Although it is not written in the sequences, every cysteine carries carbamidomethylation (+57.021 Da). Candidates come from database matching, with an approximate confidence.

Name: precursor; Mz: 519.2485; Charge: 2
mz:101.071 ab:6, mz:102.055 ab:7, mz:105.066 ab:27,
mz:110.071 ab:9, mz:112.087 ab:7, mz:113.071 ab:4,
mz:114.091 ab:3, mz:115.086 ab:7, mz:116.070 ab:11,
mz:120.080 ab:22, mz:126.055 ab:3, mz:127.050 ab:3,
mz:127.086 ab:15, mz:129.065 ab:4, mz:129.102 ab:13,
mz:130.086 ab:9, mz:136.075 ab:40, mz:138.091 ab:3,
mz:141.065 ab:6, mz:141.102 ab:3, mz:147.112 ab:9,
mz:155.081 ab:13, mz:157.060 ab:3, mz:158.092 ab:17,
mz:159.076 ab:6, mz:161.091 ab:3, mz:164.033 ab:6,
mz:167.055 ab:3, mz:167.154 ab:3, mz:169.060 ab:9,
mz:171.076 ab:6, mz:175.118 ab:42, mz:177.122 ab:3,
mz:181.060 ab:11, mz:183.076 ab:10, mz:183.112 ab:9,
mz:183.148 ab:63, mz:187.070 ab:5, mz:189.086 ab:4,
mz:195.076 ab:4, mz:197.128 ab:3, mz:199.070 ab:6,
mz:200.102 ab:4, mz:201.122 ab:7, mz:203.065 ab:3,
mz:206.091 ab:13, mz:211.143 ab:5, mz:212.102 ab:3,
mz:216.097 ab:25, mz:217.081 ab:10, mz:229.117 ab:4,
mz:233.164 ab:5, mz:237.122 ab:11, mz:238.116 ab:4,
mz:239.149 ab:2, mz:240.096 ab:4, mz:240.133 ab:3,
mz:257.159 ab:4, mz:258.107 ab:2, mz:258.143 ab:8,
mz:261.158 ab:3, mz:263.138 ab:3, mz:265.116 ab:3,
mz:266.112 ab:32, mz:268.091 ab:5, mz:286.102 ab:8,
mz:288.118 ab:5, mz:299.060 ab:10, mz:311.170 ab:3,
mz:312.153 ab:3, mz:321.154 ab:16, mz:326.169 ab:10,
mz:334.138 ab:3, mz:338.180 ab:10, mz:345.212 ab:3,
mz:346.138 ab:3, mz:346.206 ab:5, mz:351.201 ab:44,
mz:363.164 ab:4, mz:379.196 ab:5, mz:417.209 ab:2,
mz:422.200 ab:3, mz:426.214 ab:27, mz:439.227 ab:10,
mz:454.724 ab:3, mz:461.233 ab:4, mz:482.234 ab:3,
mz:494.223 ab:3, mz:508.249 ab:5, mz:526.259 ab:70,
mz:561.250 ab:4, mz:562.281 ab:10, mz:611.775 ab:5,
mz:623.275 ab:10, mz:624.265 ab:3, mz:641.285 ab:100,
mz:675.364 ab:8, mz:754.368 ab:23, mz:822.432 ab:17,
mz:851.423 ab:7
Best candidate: EGPIDSTYR
How sure: very high, 99%
Modified residues: none | Elemental formula: C44H68N12O17 | Monoisotopic mass: 1036.4825 Da | Error: -0.1 ppm | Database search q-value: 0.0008 | Termini: one end was not made by the enzyme | Order taken from the database: none
Matched peaks: y1 (175.118), y2 (338.180), y3 (439.227), y4 (526.259), y5 (641.285), y6 (754.368), y7 (851.423), y7²⁺ (426.214), y8²⁺ (454.724), b2 (187.070), y1-NH3 (158.092), y2-NH3 (321.154), y3-NH3 (422.200), y4-H2O (508.249), y5-H2O (623.275), y5-NH3 (624.265), y7-H2O²⁺ (417.209), b2-H2O (169.060), b3-H2O (266.112), b4-H2O (379.196), b5-H2O (494.223), a1 (102.055), a2 (159.076), int. GP-CO (127.086), int. GP (155.081), int. ST-CO (161.091), int. ST-H2O (171.076), int. PI-CO (183.148), int. ST (189.086), int. ID-CO (201.122), int. DS (203.065), int. PI (211.143), int. ID (229.117), int. TY-CO (237.122), int. TY (265.116), int. PID (326.169), R-NH3 immonium (112.087), Y immonium (136.075)

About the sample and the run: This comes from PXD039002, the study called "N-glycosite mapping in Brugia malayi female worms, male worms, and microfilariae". Material from Brugia malayi was analysed. Sample conditions: material: microfilariae; time: microfilariae; treatment: PNGase F deglycosylation in 18O water; extract: total tryptic peptides (no enrichment). The enzyme used for digestion was trypsin. Tandem mass spectra were obtained on Q Exactive by means of HCD fragmentation.